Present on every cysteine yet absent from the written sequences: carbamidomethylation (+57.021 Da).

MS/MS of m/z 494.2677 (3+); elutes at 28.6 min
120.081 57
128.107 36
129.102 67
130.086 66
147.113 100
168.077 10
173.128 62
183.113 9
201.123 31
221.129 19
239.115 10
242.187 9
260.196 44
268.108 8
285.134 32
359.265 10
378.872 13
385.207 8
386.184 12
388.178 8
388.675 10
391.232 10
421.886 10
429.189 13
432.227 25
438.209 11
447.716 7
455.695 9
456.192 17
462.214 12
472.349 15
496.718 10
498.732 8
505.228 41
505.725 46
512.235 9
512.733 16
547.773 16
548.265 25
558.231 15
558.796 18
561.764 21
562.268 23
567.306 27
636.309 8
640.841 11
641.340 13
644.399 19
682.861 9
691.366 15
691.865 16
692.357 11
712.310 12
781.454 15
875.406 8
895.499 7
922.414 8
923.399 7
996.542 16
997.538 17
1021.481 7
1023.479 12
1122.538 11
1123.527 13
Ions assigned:
y1 +K	147.113
y2 +I	260.196
y3 +V	359.265
y4 +I	472.349
y6 +GD	644.399
y7 +H	781.454
y7^2	391.232
y8 +N	895.499
y9 +T	996.542
y10^2 +H	567.306
y11^2 +F	640.841
y12^2 +T	691.366
b2 +VT	201.123
b8^2	447.716
b9^2 +D	505.228
b10 +I	1122.538
b10^2	561.764
y1-H2O	129.102
y1-NH3	130.086
y2-H2O	242.187
y10-NH3^2	558.796
b2-H2O	183.113
b9-NH3^2	496.718
a2	173.128
internal HT	239.115
internal FH	285.134
internal GDIV	385.207
internal TFH	386.184
imm F	120.081
b9^2+i	505.725
b10^2+i	562.268
y11^2+i	641.340
y12^2+i	691.865
y9+i	997.538
Candidates, best first:
* VTFHTNHGDIVIK 99%
Calculated monoisotopic mass: 1479.7834 Da
Precursor error: -1.4 ppm
Protein match: Peptidyl-prolyl cis-trans isomerase B (ppiB, P23869)
Position in protein: 2-14

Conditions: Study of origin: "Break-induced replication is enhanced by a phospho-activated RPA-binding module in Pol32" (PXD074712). The study covers Escherichia coli and Saccharomyces cerevisiae. Experimental condition: material: recombinant Trx-Pol32 RBM (aa 248-264) fusion protein expressed in E. coli; treatment: in vitro kinase reaction with TAP-tagged Cka2. Peptides were generated by digestion with trypsin. Instrument and fragmentation method: Orbitrap Exploris 480, HCD.